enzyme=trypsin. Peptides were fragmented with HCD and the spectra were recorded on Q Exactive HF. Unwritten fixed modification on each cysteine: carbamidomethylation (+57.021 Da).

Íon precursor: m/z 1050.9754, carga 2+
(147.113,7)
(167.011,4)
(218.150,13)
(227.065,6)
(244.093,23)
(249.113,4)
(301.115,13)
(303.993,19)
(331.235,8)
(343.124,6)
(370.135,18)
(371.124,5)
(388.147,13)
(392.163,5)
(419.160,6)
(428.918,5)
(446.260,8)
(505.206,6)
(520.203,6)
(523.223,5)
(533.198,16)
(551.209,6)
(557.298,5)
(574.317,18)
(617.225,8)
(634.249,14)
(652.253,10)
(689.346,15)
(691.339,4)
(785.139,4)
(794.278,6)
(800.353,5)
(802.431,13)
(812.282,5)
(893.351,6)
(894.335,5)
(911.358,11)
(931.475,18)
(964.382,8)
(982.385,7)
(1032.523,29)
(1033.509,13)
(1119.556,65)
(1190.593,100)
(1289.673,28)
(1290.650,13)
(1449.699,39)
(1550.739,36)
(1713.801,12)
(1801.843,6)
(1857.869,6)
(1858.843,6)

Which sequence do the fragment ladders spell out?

The precursor sits at m/z 1050.9754 with charge 2+, so the neutral mass is 2099.936 Da.

Take water plus a proton (19.018) as the start and read the y series from the C-terminus:
y1 147.113: +128.095 = K
y2 218.150: +71.037 = A
y3 331.235: +113.085 = L/I
y4 446.260: +115.025 = D
y5 574.317: +128.057 = Q
y6 689.346: +115.029 = D
y7 802.431: +113.085 = L/I
y8 931.475: +129.044 = E
y9 1032.523: +101.048 = T
y10 1119.556: +87.033 = S
y11 1190.593: +71.037 = A
y12 1289.673: +99.080 = V
y13 1449.699: +160.026 = C(+57.02)
y14 1550.739: +101.040 = T
y15 1713.801: +163.062 = Y
y17 1857.869: +144.068 = a gap that may be G + S (this step gives no order)
Interval from the last y ion to the full peptide (MH+): 243.07 = a gap that may be D + Q, or E + N (this step gives no order)

Here is the b series, read from the N-terminus and starting from a proton (1.007):
b2 244.093: +243.086 = a gap that may be D + Q, or E + N, or G + W (this step gives no order)
b3 301.115: +57.022 = G
b4 388.147: +87.032 = S
b5 551.209: +163.062 = Y
b6 652.253: +101.044 = T
b7 812.282: +160.029 = C(+57.02)
b8 911.358: +99.076 = V
b9 982.385: +71.027 = A

Putting the steps together: (243.086 Da)GSYTCVASTELDQDLAK. This is not a full sequence. Read L as L or I.

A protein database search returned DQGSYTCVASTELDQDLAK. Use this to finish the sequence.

The gap of 243.086 is DQ, calculated 243.086.
Its calculated mass is 2099.932 Da, and the precursor gives 2099.936.

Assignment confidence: confident, 99%
Peak identities:
* 147.11 = y1
* 218.15 = y2
* 331.24 = y3
* 446.26 = y4
* 574.32 = y5
* 689.35 = y6
* 802.43 = y7
* 931.48 = y8
* 1032.52 = y9
* 1119.56 = y10
* 1190.59 = y11
* 1289.67 = y12
* 1449.70 = y13
* 1550.74 = y14
* 1713.80 = y15
* 1857.87 = y17
* 244.09 = b2
* 301.12 = b3
* 388.15 = b4
* 551.21 = b5
* 652.25 = b6
* 812.28 = b7
* 911.36 = b8
* 982.39 = b9
* 557.30 = y5-17
* 227.07 = b2-17
* 370.14 = b4-18
* 371.12 = b4-17
* 533.20 = b5-18
* 634.25 = b6-18
* 794.28 = b7-18
* 893.35 = b8-18
* 894.34 = b8-17
* 964.38 = b9-18